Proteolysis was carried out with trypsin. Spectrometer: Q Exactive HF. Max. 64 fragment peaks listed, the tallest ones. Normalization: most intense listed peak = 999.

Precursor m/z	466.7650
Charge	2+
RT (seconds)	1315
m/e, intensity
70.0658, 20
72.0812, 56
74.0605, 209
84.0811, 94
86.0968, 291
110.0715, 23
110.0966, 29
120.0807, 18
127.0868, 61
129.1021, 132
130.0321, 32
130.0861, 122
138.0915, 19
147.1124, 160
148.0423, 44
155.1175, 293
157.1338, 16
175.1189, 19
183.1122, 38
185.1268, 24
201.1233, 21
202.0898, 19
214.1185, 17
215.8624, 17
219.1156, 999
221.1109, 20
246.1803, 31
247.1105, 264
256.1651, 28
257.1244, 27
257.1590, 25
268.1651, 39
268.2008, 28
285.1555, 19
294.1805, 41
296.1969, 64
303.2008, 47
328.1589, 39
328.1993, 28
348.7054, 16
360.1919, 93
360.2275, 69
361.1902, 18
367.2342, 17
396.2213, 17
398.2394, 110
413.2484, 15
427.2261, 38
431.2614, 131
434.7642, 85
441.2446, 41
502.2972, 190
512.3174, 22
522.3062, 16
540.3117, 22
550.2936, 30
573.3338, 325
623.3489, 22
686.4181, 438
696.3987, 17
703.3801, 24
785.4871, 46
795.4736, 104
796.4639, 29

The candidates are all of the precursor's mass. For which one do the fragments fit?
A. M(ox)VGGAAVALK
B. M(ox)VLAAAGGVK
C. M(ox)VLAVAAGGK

B; M(ox)VLAAAGGVK. The number of matched b and y ions is 4 for A, 11 for B and 7 for C.

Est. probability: 0.99
Peaks accounted for: y1 at 147.1124; y2 at 246.1803; y3 at 303.2008; y4 at 360.2275; y5 at 431.2614; y6 at 502.2972; y7 at 573.3338; y8 at 686.4181; y9 at 785.4871; b2 at 247.1105; b3 at 360.1919; y1-18 at 129.1021; y1-17 at 130.0861; b2-64 at 183.1122; b3-64 at 296.1969; b4-64 at 367.2342; b8-64 at 623.3489; a2 at 219.1156; precursor-64^2 at 434.7642; int. LA-28 at 157.1338; int. LA at 185.1268; int. AAA at 214.1185; int. LAA at 256.1651; int. AAGG at 257.1244; int. AGGV at 285.1555; immonium V at 72.0812; immonium K-17 at 84.0811; immonium L/I at 86.0968